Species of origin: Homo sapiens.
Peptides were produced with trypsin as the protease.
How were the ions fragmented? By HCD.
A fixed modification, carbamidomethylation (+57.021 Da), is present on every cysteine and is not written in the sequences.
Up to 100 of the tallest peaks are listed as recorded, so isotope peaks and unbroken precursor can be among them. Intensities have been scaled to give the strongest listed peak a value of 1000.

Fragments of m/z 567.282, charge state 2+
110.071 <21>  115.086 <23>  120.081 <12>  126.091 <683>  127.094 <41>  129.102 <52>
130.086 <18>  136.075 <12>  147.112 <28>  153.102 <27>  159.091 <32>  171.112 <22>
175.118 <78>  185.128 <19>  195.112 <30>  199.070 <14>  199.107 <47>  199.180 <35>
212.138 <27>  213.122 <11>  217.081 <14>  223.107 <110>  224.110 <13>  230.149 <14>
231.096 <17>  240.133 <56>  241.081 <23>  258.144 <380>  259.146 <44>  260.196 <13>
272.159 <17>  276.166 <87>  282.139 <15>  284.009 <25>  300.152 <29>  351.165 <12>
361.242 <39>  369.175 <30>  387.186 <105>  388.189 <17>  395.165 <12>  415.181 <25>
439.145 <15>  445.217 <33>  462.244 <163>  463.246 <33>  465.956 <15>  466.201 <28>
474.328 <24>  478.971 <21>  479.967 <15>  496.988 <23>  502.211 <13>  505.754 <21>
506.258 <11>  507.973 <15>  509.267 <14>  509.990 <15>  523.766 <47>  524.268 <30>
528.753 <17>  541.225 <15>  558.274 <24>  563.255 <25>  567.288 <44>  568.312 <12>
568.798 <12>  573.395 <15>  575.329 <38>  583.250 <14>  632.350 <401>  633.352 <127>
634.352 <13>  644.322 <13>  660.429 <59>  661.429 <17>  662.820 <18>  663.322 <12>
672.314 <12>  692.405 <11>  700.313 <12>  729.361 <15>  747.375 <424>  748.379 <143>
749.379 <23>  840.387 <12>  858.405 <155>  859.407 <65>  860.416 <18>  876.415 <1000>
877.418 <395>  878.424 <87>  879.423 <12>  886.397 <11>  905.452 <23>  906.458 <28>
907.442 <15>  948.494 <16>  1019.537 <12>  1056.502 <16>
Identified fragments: 876.415 -> y7, 747.375 -> y6, 632.350 -> y5, 877.418 -> y7 M+1, 258.144 -> b2, 462.244 -> y3, 748.379 -> y6 M+1, 633.352 -> y5 M+1, 387.186 -> b3, 878.424 -> y7 M+2, 276.166 -> y2, 175.118 -> y1, 240.133 -> b2-H2O, 259.146 -> b2 M+1, 575.329 -> y4, 445.217 -> y3-NH3, 463.246 -> y3 M+1, 159.091 -> Imm-W, 369.175 -> b3-H2O, 415.181 -> int(EDGL), 558.274 -> precursor-H2O^2, 749.379 -> y6 M+2, 171.112 -> int(GL), 388.189 -> b3 M+1, 729.361 -> y6-H2O, 541.225 -> b5-H2O, 230.149 -> a2, 634.352 -> y5 M+2, 502.211 -> b4, 644.322 -> a6, 672.314 -> b6, 840.387 -> b7-H2O, 879.423 -> y7 M+3
Proposed sequence: (ac)-SKEDGLWTR
Est. probability: 0.99
Modified residues: acetylation on the N-terminus
Calculated mass: 1132.5513 Da
Matched intensity: 62%
Cleavages seen: 7 of 8
From protein: LBH domain-containing protein 1 (LBHD1, Q9BQE6)
Observed mass: 1132.549 Da